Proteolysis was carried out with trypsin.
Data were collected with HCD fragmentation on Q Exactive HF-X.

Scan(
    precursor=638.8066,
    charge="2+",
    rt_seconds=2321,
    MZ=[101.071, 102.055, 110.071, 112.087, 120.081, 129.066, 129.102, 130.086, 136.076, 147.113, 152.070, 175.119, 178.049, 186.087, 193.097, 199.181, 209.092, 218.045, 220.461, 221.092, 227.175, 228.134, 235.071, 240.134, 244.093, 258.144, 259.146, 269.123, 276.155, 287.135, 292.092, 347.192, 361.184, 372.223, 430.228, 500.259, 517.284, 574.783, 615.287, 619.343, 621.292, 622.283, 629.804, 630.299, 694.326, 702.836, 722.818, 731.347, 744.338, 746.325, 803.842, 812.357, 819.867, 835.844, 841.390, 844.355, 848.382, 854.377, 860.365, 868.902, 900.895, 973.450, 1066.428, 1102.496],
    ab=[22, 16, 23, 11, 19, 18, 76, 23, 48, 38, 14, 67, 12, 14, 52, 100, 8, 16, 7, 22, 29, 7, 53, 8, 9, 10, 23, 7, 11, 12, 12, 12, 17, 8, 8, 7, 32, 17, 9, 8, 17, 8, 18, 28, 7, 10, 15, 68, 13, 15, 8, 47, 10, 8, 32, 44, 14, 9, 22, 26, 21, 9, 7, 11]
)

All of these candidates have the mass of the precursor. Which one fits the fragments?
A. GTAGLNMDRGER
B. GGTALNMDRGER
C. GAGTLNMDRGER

C
Per candidate, the matched b and y ions number 6 for A, 6 for B and 9 for C.

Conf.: confident
Fragment matches: 175.119 y1; 517.284 y4; 630.299 precursor-NH3 2+; 101.071 a2; 860.365 y7-NH3; 129.066 b2; 629.804 precursor-H2O 2+; 361.184 y3; 574.783 y10 2+; 102.055 Imm-E; 746.325 y6-NH3; 186.087 b3; 287.135 b4; 1102.496 b11; 112.087 Imm-R-NH3; 615.287 y5-NH3; 973.450 b10; 269.123 b4-H2O; 500.259 y4-NH3